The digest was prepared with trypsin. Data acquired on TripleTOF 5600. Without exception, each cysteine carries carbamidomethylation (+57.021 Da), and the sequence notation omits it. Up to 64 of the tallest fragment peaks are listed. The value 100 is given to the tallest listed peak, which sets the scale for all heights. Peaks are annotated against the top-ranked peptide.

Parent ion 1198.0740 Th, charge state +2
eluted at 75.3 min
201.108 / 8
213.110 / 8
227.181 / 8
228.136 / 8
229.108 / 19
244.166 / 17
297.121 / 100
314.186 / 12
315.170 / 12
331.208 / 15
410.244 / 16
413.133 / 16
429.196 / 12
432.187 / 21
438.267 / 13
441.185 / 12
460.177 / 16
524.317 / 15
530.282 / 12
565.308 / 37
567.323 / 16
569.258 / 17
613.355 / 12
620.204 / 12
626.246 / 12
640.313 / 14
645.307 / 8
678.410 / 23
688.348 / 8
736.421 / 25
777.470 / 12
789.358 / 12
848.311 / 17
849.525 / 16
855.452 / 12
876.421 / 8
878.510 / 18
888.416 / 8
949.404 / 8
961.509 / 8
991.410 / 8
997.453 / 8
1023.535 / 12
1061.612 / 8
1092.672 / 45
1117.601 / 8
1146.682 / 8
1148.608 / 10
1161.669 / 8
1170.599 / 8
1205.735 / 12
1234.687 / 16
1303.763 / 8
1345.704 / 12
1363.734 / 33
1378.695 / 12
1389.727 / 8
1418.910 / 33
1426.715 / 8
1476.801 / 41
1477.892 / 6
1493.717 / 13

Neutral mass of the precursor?
The m/z less the proton mass (1.00728), all multiplied by 2, is 2394.133 Da.

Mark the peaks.
| m/z | ion |
|---|---|
| 331.208 | y3 +GVR |
| 565.308 | y5 +YA |
| 777.470 | y7 +VI |
| 878.510 | y8 +T |
| 1234.687 | y11 +EQV |
| 1363.734 | y12 +E |
| 1476.801 | y13 +I |
| 297.121 | b3 +[Gln->pyro-Glu]-QGQ |
| 460.177 | b4 +Y |
| 620.204 | b5 +C |
| 848.311 | b7 +PM |
| 314.186 | y3-NH3 |
| 1345.704 | y12-H2O |
| 432.187 | a4 |
| 228.136 | int(AGV) |

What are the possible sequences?
1) [Gln->pyro-Glu]-QGQYCPMAIEEQVTVIYAGVR - high

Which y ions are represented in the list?
y3, y5, y7, y8, y11, y12 and y13.